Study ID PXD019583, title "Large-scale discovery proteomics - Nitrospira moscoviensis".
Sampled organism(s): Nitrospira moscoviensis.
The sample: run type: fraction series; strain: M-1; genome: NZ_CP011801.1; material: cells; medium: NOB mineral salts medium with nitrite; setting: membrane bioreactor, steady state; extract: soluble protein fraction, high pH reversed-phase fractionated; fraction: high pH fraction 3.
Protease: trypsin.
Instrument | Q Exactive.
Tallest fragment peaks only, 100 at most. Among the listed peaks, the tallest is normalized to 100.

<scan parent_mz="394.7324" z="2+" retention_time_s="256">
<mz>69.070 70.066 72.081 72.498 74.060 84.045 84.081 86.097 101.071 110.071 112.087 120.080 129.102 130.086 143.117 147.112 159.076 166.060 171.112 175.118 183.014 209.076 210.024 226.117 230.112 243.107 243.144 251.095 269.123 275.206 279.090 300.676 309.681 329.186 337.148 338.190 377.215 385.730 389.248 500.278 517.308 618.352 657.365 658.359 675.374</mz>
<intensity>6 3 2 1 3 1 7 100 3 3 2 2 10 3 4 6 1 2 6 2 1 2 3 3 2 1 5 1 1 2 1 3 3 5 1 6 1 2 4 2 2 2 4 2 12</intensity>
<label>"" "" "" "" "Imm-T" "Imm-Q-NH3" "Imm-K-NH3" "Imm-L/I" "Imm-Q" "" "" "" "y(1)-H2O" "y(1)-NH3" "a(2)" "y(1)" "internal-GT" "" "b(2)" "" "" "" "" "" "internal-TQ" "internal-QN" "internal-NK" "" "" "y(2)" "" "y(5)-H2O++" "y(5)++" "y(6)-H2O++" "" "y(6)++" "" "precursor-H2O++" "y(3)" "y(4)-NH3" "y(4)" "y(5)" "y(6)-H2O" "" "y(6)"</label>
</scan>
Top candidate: IGTQNKK
Chance of being right: 99%
Could also be: nothing close
Mods: none
Calculated monoisotopic mass: 787.4552 Da
Intensity explained: 83%
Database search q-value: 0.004
Protein: Pyruvate:ferredoxin oxidoreductase alpha subunit (porA, A0A0K2G8Q9)
Protein positions: 8-14
Taxon: Nitrospira moscoviensis
Observed mass: 787.450 Da
Specificity: one end was not made by the enzyme
Residues whose order the peaks leave open: none